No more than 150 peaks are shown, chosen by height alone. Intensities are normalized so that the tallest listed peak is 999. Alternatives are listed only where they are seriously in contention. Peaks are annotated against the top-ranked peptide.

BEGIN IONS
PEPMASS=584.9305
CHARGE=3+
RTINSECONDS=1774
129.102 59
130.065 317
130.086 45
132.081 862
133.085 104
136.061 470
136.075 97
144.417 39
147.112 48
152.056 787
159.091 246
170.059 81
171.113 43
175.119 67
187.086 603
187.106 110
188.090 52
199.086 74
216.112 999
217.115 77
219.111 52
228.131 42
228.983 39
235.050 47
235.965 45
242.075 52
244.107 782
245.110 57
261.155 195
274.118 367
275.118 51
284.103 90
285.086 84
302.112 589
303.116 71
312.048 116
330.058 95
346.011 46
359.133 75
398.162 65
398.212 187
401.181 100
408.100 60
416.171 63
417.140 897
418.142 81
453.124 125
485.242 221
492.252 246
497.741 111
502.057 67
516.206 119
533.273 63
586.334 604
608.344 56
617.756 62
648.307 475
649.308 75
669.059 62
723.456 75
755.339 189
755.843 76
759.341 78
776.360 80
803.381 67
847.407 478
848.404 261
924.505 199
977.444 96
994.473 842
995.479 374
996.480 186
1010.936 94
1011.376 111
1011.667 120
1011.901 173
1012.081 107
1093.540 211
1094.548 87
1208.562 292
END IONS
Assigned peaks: 147.112 y1+, 261.155 y2+, 398.212 y3+, 485.242 y4+, 648.307 y5+, 776.360 y6+, 847.407 y7+, 994.473 y8+, 497.741 y8++, 1093.540 y9+, 1208.562 y10+, 755.339 y12++, 244.107 b2+, 359.133 b3+, 129.102 y1-H2O+, 130.086 y1-NH3+, 759.341 y6-NH3+, 977.444 y8-NH3+, 216.112 a2+, 219.111 internal-FA, 274.118 internal-WD-CO, 302.112 internal-WD, 401.181 internal-WDV, 417.140 internal-DWD, 516.206 internal-DWDV, 136.075 immonium Y, 159.091 immonium W, 217.115 a2+ isotope, 245.110 b2+ isotope, 303.116 internal-WD isotope, 418.142 internal-DWD isotope, 649.308 y5+ isotope, 755.843 y12++ isotope, 848.404 y7+ isotope, 995.479 y8+ isotope, 996.480 y8+ 2nd isotope, 1094.548 y9+ isotope
Rank 1: GWDWDVFAQYSHNK, probability 0.99
Modified residues: none | Formula: C82H105N21O23 | Theoretical neutral mass: 1751.7692 Da | Precursor error: +0.3 ppm | Share of listed intensity explained: 58% | Backbone bonds with an ion: 12 of 13 | Source protein: TonB-dependent outer membrane receptor (CCNA_01155, A0A0H3C8S1) | Location: 447-460 | Precursor neutral mass: 1751.770 Da | Stretches of unproven order: G1-W2

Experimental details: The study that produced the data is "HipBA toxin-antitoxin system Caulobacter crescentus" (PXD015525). The sample material stems from Caulobacter vibrioides NA1000. The study examines three hipBA toxin-antitoxin modules in Caulobacter crescentus and their role in antibiotic persistence and phosphorylation of aminoacyl-tRNA synthetases. These runs are an initial phosphoproteome of unstressed wild-type NA1000 in exponential growth, analysed as strong cation exchange fractions enriched for phosphopeptides. Cells lysed by pressure disruption, TCA/acetone protein precipitation, Lys-C/trypsin digestion, SCX fractionation, Fe-IMAC phosphopeptide enrichment; nano-LC C18 reversed phase, Q Exactive data-dependent MS/MS, positive mode. Sample details: strain: NA1000; material: cells; genotype: wild type; time: exponential phase; medium: PYE; extract: SCX fraction, IMAC phosphopeptide enrichment. Proteins were digested with trypsin. The instrument in this experiment was Q Exactive; ions were fragmented by HCD.